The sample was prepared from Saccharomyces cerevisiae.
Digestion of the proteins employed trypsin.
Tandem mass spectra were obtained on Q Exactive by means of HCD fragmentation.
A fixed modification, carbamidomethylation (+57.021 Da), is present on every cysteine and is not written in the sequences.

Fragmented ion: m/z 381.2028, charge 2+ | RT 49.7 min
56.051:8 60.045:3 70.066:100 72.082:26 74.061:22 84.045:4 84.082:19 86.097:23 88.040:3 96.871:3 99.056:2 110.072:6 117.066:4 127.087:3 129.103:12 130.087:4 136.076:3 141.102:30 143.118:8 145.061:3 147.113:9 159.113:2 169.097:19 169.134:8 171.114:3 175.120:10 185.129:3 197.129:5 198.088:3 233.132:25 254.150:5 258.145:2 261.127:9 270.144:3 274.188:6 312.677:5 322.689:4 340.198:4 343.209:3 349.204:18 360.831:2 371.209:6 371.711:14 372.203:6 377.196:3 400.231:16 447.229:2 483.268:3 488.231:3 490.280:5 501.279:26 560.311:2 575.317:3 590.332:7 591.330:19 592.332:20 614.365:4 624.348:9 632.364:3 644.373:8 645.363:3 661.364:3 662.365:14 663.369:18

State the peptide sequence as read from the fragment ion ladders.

Since the precursor at m/z 381.2028 has charge 2+, its neutral mass is 760.391 Da.

Starting from water plus a proton (19.018), the y series reads from the C-terminus:
y1 175.120: +156.102 = R
y3 343.209: +168.089 = tentatively A + P, order unknown
y4 400.231: +57.022 = G
y5 501.279: +101.048 = T
y6 614.365: +113.086 = L/I
Last y ion to whole peptide (MH+): 147.03 = M(+15.99)

That gives M(ox)LTG{168.089}R; these steps do not settle the rest. Each L may be isoleucine.

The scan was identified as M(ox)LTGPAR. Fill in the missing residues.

- PA: calculated 168.090, observed 168.089
Whole peptide: calculated 760.390 Da, measured 760.391.

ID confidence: confident, 99%
Peak assignments: [(70.066, "imm(P)"), (501.279, "y5"), (233.132, "a2"), (86.097, "imm(L/I)"), (74.061, "imm(T)"), (349.204, "p-CH4SO^2"), (400.231, "y4"), (175.120, "y1"), (261.127, "b2"), (197.129, "b2-CH4SO"), (614.365, "y6"), (343.209, "y3"), (483.268, "y5-H2O")]